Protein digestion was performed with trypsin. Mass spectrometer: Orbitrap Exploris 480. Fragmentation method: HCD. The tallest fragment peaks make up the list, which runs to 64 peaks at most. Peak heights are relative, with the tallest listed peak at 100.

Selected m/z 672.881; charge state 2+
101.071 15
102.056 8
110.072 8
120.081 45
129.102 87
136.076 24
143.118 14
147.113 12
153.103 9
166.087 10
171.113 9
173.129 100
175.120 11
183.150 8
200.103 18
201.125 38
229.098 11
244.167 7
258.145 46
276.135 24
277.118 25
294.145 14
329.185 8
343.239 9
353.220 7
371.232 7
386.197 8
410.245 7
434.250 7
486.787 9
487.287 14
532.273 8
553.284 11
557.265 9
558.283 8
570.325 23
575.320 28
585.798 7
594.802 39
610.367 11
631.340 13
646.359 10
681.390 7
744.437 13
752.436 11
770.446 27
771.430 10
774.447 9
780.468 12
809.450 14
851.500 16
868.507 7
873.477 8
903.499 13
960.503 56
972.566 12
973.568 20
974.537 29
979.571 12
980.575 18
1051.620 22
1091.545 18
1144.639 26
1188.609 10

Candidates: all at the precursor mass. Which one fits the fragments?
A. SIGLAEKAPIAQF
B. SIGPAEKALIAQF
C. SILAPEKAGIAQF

A. Matched ions (b and y): 15 for A, 8 for B and 8 for C.

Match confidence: 99%
Peak annotations:
173.13,a2
258.15,b3
120.08,immonium F
201.13,b2
974.54,y9
575.32,y5
770.45,b8
1144.64,y11
277.12,y2-17
276.14,y2-18
1051.62,b11
200.10,int(AQ)
980.58,b10
101.07,immonium Q
143.12,int(IG-28)
294.15,y2
903.50,y8
752.44,b8-18
646.36,y6
166.09,y1
171.11,int(IG)
774.45,y7
329.19,int(AEK)
102.06,immonium E
371.23,b4
353.22,b4-18
434.25,b9^2
410.25,int(PIAQ)
681.39,b7-18